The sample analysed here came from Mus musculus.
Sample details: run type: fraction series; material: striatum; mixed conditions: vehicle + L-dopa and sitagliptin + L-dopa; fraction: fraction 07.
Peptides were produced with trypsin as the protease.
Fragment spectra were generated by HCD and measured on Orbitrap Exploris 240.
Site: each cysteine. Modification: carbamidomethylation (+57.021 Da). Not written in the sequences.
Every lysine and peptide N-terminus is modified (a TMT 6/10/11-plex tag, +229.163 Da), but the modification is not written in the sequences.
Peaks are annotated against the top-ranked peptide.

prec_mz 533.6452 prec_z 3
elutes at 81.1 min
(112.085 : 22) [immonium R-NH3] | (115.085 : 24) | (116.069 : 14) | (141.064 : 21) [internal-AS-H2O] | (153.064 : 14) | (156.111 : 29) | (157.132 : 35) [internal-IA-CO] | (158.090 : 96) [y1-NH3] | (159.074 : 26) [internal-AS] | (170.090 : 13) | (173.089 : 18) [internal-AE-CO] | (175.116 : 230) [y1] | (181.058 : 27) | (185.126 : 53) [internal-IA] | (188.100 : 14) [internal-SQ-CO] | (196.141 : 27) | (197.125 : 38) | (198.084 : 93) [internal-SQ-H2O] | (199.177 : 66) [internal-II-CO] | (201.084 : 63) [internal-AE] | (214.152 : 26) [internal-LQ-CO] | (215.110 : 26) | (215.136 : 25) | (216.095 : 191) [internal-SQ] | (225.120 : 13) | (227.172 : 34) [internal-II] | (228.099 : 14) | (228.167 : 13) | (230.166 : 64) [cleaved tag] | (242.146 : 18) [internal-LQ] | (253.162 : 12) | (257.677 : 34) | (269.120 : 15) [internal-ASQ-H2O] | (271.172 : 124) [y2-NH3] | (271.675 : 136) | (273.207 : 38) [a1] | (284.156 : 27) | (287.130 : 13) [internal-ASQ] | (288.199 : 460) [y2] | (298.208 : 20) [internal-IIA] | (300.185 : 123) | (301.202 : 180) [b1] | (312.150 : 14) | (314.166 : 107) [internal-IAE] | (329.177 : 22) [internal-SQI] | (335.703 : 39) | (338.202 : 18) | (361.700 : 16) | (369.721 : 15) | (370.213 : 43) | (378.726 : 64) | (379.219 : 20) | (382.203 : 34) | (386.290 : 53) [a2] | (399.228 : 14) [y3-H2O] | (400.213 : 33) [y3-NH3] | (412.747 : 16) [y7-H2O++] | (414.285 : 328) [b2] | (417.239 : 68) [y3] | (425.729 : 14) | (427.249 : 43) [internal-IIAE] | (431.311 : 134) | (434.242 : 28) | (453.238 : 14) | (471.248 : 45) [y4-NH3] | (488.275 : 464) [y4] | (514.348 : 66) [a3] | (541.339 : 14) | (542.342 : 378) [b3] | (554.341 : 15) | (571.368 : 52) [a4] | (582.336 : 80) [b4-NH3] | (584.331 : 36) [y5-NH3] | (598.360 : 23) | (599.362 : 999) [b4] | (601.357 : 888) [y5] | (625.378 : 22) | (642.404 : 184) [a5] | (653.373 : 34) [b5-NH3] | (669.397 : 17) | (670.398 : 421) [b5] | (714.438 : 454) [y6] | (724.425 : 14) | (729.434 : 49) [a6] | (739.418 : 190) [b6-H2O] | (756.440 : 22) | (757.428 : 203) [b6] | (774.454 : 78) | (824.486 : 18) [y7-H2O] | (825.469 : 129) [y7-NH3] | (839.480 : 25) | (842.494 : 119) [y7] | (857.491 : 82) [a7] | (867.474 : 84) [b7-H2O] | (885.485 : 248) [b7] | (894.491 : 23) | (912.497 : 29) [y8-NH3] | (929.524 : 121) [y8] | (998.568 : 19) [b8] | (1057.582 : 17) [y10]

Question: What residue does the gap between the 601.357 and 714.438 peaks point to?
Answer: A difference of 113.081 is observed; it matches leucine or isoleucine (L/I), residue mass 113.084.

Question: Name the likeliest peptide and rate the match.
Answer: ALQGASQIIAEIR (prob. 99%)